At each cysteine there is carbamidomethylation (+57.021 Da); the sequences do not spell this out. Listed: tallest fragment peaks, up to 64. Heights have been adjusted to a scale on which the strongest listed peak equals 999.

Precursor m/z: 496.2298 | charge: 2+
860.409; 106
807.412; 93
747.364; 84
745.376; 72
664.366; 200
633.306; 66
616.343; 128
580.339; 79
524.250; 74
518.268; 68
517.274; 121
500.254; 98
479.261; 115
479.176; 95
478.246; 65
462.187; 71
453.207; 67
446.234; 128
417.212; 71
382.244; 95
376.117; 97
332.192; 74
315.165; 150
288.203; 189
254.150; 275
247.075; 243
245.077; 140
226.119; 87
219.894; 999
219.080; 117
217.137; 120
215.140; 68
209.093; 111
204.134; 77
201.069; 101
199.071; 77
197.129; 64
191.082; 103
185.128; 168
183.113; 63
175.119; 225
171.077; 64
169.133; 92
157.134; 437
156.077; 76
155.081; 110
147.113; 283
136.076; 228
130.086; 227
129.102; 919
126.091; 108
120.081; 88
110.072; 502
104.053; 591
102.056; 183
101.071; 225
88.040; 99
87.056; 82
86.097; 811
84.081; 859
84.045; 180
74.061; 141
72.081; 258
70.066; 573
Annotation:
- 147.113: y(1) +K
- 204.134: y(2) +G
- 332.192: y(3) +Q
- 446.234: y(4) +N
- 517.274: y(5) +A
- 616.343: y(6) +V
- 745.376: y(7) +E
- 860.409: y(8) +D
- 247.075: b(2) +MD
- 376.117: b(3) +E
- 129.102: y(1)-H2O
- 130.086: y(1)-NH3
- 315.165: y(3)-NH3
- 219.080: a(2)
- 72.081: immonium V
- 84.045: immonium E-H2O
- 84.081: immonium K-NH3
- 87.056: immonium N
- 88.040: immonium D
- 101.071: immonium Q
- 102.056: immonium E
- 104.053: immonium M
Best candidate: MDEVANQGK (secure, 99%)
Molecular formula: C39H66N12O16S | Calculated monoisotopic mass: 990.4440 Da | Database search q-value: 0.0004 | Protein: Phosphoglycerate mutase (PF3D7_1120100, Q8IIG6) | Species: Plasmodium falciparum | Measured neutral mass: 990.445 Da

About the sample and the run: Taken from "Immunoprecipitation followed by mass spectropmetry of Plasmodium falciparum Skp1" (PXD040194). Species: Plasmodium falciparum 3D7. Proteolysis: trypsin. Note that the data were acquired on Q Exactive HF with HCD fragmentation.